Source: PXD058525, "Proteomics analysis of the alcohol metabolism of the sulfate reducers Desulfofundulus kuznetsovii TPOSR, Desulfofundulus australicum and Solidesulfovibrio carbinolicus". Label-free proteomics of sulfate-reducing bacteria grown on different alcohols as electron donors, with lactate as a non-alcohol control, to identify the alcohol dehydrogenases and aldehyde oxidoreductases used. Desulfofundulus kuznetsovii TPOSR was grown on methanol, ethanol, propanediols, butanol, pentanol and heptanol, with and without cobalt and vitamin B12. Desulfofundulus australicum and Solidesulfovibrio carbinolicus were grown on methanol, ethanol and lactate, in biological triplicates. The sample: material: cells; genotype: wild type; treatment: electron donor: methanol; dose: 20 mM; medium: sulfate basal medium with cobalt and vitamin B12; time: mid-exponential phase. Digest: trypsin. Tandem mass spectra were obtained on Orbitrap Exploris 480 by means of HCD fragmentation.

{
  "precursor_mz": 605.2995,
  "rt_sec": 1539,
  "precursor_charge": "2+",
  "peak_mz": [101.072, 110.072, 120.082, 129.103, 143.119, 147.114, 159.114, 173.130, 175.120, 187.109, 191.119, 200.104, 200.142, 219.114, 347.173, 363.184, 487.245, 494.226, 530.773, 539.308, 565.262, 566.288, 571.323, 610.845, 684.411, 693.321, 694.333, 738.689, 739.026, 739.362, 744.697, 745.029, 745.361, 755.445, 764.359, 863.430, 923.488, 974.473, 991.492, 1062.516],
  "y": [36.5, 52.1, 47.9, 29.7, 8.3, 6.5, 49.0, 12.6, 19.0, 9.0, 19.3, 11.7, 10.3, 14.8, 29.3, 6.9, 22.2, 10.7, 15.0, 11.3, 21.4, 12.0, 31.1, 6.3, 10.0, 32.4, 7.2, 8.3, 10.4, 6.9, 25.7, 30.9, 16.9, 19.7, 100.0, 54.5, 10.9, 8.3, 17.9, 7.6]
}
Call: FAQVAQAMGMR 0.99
Mass error: +4.1 ppm
Matched intensity: 50%
Protein: TetR family transcriptional regulator (C3Y92_11050, A0A4P6HNU6)
Position in protein: 172-182
Ions assigned: 764.359 y7, 863.430 y8, 120.082 imm F, 101.072 imm Q, 693.321 y6, 347.173 b3, 565.262 y5, 191.119 a2, 175.120 y1, 991.492 y9, 219.114 b2, 200.104 int(AQ), 494.226 y4, 1062.516 y10, 363.184 y3